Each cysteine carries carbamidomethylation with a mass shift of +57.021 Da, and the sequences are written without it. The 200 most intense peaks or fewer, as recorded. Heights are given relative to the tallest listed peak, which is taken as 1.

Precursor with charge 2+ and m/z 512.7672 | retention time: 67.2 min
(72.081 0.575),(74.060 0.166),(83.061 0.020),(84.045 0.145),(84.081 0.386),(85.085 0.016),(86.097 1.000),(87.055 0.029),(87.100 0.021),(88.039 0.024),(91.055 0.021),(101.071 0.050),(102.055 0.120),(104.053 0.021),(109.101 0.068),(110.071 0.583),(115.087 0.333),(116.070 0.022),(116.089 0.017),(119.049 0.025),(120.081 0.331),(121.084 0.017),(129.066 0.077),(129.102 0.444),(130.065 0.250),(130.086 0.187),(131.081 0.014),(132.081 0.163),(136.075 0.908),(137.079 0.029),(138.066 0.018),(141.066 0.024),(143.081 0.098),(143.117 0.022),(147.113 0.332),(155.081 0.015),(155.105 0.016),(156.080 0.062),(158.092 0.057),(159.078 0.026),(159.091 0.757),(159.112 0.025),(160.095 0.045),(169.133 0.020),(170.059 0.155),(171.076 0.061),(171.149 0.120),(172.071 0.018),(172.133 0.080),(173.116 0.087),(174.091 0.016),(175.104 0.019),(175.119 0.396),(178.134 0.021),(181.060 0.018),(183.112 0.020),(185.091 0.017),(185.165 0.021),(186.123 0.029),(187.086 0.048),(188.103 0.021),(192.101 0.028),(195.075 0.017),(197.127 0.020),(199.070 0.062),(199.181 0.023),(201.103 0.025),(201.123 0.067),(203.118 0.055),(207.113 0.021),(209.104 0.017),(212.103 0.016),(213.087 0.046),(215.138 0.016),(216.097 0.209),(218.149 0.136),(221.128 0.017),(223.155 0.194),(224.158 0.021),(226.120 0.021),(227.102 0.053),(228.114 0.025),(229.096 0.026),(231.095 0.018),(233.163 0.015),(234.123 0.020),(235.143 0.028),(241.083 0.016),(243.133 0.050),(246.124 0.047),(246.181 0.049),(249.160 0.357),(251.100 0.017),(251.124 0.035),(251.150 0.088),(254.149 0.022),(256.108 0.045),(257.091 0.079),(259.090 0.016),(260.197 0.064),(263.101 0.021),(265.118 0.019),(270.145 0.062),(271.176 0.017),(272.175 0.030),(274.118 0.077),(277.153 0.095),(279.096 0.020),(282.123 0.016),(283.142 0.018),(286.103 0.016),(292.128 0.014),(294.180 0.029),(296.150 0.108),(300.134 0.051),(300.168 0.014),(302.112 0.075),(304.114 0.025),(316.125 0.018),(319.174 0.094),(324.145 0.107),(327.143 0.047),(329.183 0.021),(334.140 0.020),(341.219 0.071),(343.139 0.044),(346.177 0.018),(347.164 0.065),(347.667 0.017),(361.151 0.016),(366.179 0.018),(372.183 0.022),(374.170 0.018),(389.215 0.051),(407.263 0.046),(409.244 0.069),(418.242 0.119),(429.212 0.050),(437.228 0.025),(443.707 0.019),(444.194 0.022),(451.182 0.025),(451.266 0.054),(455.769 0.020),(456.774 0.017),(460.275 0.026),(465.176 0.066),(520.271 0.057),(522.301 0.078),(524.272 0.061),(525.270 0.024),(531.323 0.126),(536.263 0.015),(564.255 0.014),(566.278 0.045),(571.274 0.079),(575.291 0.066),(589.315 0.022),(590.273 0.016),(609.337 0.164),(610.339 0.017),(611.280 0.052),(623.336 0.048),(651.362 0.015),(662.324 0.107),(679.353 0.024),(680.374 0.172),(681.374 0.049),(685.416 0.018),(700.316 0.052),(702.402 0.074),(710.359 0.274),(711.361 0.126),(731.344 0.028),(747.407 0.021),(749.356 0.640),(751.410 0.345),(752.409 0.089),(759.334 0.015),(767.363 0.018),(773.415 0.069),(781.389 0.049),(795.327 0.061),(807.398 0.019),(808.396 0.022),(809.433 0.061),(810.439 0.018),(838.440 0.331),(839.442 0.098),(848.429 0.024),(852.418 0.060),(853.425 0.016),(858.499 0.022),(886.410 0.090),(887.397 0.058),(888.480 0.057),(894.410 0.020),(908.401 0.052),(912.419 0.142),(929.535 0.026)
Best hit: TNVSTDFLK
Probability correct: 95%
Other possibilities: nothing close
Modified residues: none
Chemical formula: C45H73N11O16
Theoretical neutral mass: 1023.5237 Da
Precursor error: -3.7 ppm
Backbone bonds with an ion: 7 of 8
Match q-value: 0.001
From protein: MYO1 (MEDL_23864, A0A8S3RKM6)
Organism: Mytilus edulis
Neutral mass: 1023.520 Da
Residues the ladder does not order: T1-N2
Peaks accounted for: 72.081 is immonium V; 74.060 is a1; 84.081 is immonium K-17; 85.085 is immonium K-17 M+1; 86.097 is immonium L/I; 87.055 is immonium N; 87.100 is immonium L/I M+1; 88.039 is immonium D; 120.081 is immonium F; 121.084 is immonium F M+1; 129.102 is y1-18; 130.086 is y1-17; 147.113 is y1; 188.103 is a2; 199.070 is b2-17; 216.097 is b2; 260.197 is y2; 286.103 is int(STD-18); 304.114 is int(STD); 407.263 is y3; 451.182 is int(STDF); 522.301 is y4; 623.336 is y5; 710.359 is y6; 711.361 is y6 M+1; 809.433 is y7; 810.439 is y7 M+1
Likely co-fragmented peptide: WSAASAYLR [z=2] - 175.119 is y1; 274.118 is b2; 451.266 is y3; 609.337 is y5; 680.374 is y6; 751.410 is y7; 838.440 is y8

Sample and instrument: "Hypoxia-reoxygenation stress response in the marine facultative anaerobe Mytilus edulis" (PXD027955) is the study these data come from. The material is from Mytilus edulis. Experimental condition: material: digestive gland mitochondria; extract: phosphoprotein enrichment; treatment: hypoxia-reoxygenation (10 min anoxia, 15 min reoxygenation). The proteins had been digested by trypsin. These spectra were measured on Q Exactive.